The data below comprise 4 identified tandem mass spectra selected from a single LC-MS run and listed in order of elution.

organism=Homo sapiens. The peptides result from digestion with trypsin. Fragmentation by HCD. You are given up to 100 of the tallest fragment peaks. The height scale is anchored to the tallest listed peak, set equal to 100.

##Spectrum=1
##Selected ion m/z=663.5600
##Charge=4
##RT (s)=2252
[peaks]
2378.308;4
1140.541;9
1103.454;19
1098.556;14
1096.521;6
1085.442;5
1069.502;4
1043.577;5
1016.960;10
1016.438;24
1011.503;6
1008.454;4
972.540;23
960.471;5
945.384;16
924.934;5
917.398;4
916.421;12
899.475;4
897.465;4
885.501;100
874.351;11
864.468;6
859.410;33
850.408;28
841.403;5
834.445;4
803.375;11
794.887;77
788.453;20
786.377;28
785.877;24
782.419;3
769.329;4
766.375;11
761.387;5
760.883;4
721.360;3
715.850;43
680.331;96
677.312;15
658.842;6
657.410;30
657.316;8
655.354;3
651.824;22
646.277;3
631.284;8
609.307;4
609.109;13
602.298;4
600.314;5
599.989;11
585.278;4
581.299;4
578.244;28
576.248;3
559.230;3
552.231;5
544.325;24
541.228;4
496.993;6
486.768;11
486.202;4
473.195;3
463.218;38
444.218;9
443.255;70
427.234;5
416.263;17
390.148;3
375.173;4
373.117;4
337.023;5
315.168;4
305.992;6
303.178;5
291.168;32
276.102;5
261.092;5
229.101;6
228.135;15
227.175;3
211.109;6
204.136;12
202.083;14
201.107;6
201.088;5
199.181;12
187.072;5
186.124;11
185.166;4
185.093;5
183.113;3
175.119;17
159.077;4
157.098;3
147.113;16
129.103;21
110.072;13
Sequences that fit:
1) LNSGMVSNMEGTAGGERPSVVN[Deamidated]GDSGK [99%]
Fragment matches:
  680.331 y(14)^2+
  794.887 y(17)^2+
  715.850 y(15)^2+
  463.218 y(5)
  859.410 y(18)^2+
  291.168 y(3)
  578.244 y(6)
  850.408 y(18)-18^2+
  786.377 y(17)-17^2+
  785.877 y(17)-18^2+
  651.824 y(13)^2+
  129.103 y(1)-18
  1103.454 b(11)-17
  147.113 y(1)
  228.135 b(2)
  677.312 y(7)
  1098.556 y(11)-18
  202.083 internal-NS
  916.421 y(19)-17^2+
  204.136 y(2)
  766.375 y(16)^2+
  803.375 b(8)
  186.124 y(2)-18
  1016.960 y(21)-17^2+
  211.109 b(2)-17
  185.093 internal-PS
  960.471 y(10)
  276.102 internal-SGM
  924.934 y(19)^2+
  261.092 internal-ME
  187.072 internal-EG
  602.298 b(6)
  486.202 b(5)-17
  917.398 b(9)-17
  315.168 b(3)
  585.278 b(6)-17
  159.077 internal-GT
  375.173 internal-SGMV
  390.148 internal-NSGM
  157.098 internal-PS-28

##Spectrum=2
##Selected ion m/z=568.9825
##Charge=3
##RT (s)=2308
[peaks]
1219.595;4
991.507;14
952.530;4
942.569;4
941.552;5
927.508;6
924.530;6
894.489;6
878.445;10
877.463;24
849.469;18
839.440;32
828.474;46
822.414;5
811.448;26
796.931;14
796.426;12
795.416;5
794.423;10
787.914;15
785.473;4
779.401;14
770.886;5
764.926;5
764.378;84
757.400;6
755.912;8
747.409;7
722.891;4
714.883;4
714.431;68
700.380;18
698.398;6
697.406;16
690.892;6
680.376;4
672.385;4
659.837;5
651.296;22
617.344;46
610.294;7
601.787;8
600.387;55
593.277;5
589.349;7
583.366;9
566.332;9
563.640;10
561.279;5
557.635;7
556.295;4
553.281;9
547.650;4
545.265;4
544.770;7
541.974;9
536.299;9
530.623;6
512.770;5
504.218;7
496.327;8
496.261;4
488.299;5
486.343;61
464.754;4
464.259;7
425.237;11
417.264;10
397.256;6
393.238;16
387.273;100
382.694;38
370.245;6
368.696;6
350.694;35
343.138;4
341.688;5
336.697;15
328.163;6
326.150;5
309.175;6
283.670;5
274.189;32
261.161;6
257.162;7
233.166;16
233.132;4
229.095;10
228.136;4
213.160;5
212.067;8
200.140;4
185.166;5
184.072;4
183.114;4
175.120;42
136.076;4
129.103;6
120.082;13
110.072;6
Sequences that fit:
1) IFRAEM[Oxidation]INNNVIVR [99%]
Fragment matches:
  387.273 y(3)
  764.378 b(6)
  714.431 y(6)
  486.343 y(4)
  600.387 y(5)
  617.344 b(5)
  828.474 y(7)
  175.120 y(1)
  382.694 b(6)^2+
  274.189 y(2)
  811.448 y(7)-17
  877.463 b(7)
  849.469 a(7)
  700.380 b(6)-64
  233.166 a(2)
  697.406 y(6)-17
  787.914 y(13)-17^2+
  991.507 b(8)
  796.931 y(13)^2+ isotope
  120.082 Imm-F
  796.426 y(13)^2+
  417.264 b(3)
  229.095 internal-NN
  553.281 b(9)^2+
  583.366 y(5)-17
  601.787 b(10)-17^2+
  589.349 a(5)
  610.294 b(10)^2+
  544.770 b(9)-17^2+
  504.218 internal-EM[Oxidation]IN
  257.162 y(2)-17
  924.530 y(8)-17
  261.161 b(2)
  309.175 b(5)^2+
  328.163 internal-NNV
  370.245 y(3)-17
  927.508 b(8)-64
  757.400 b(13)-17^2+
  690.892 y(12)-64^2+
  941.552 y(8)
  185.166 internal-VI-28
  488.299 b(4)
  659.837 b(11)^2+
  213.160 internal-VI
  228.136 internal-IN
  200.140 internal-IN-28
  496.261 b(8)^2+
  722.891 y(12)^2+
  1219.595 b(10)
  547.650 precursor-64^3+
  343.138 internal-NNN

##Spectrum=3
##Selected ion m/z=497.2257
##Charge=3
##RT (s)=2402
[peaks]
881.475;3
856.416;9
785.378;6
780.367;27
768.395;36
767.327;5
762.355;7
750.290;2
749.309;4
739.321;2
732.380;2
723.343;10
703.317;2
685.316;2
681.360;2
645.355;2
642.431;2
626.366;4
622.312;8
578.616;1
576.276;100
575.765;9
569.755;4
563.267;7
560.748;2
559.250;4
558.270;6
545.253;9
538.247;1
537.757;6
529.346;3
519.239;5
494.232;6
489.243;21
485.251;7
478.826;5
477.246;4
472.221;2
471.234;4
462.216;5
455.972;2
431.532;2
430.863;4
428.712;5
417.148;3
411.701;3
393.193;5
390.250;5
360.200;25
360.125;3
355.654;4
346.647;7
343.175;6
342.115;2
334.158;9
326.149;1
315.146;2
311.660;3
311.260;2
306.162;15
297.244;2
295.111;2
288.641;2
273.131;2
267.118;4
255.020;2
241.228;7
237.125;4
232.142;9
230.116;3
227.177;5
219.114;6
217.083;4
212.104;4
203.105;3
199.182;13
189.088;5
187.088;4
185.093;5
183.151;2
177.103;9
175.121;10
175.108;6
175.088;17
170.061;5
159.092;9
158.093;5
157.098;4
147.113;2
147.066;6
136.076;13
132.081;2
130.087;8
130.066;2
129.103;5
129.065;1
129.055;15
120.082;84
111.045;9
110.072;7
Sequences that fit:
1) FWQTM[Oxidation]GFSEQGR [99%]
Fragment matches:
  576.276 y(5)
  120.082 Imm-F
  780.367 y(7)
  360.200 y(3)
  489.243 y(4)
  306.162 a(2)
  175.121 y(1)
  723.343 y(6)
  334.158 b(2)
  232.142 y(2)
  159.092 Imm-W
  545.253 b(4)-18
  762.355 y(7)-18
  563.267 b(4)
  558.270 y(5)-18
  343.175 y(3)-17
  767.327 b(6)
  189.088 internal-SE-28
  462.216 b(3)
  158.093 y(1)-17
  471.234 y(4)-18
  749.309 b(6)-18
  559.250 y(5)-17
  569.755 y(10)-18^2+
  212.104 internal-QT-18
  217.083 internal-SE
  230.116 internal-QT
  750.290 b(6)-17
  472.221 y(4)-17
  315.146 internal-WQ
  288.641 y(5)^2+
  739.321 a(6)

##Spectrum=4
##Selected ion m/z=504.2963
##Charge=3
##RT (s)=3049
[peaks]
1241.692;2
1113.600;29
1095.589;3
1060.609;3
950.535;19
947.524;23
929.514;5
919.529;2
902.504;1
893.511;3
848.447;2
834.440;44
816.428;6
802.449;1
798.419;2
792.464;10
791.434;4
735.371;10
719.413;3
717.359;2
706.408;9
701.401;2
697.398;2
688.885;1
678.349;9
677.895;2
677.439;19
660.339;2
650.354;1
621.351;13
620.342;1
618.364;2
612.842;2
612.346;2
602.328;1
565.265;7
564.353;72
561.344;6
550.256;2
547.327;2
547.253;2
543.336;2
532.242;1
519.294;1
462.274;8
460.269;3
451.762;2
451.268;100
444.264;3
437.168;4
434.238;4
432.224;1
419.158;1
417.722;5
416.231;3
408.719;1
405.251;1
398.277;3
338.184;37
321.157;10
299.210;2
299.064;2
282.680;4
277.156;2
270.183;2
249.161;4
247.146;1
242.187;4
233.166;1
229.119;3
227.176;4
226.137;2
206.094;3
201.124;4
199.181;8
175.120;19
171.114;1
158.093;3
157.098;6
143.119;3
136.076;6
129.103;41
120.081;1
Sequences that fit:
1) VGLKYGTDLLLYR [99%]
Fragment matches:
  451.268 y(3)
  564.353 y(4)
  834.440 b(8)
  129.103 a(2)
  338.184 y(2)
  1113.600 y(9)
  947.524 b(9)
  950.535 y(8)
  175.120 y(1)
  677.439 y(5)
  621.351 y(10)^2+
  321.157 y(2)-17
  792.464 y(6)
  706.408 y(12)^2+
  199.181 internal-LL-28
  462.274 internal-GLKY
  816.428 b(8)-18
  157.098 b(2)
  136.076 Imm-Y
  561.344 b(5)
  929.514 b(9)-18
  417.722 b(8)^2+
  249.161 internal-LY-28
  227.176 internal-LL
  242.187 a(3)
  434.238 y(3)-17
  201.124 internal-DL-28
  282.680 y(4)^2+
  437.168 internal-YGTD
  398.277 b(4)
  893.511 y(7)
  719.413 b(7)
  158.093 y(1)-17
  1060.609 b(10)
  143.119 internal-GL-28
  1095.589 y(9)-18
  229.119 internal-DL
  299.210 internal-GLK
  919.529 a(9)
  618.364 b(6)
  277.156 internal-LY
  543.336 b(5)-18
  226.137 y(3)^2+
  697.398 y(12)-18^2+
  547.327 y(4)-17
  612.842 y(10)-17^2+
  270.183 b(3)
  612.346 y(10)-18^2+
  677.895 y(11)^2+
  701.401 b(7)-18
  1241.692 y(10)
  405.251 internal-LKY
  408.719 b(8)-18^2+
  171.114 internal-GL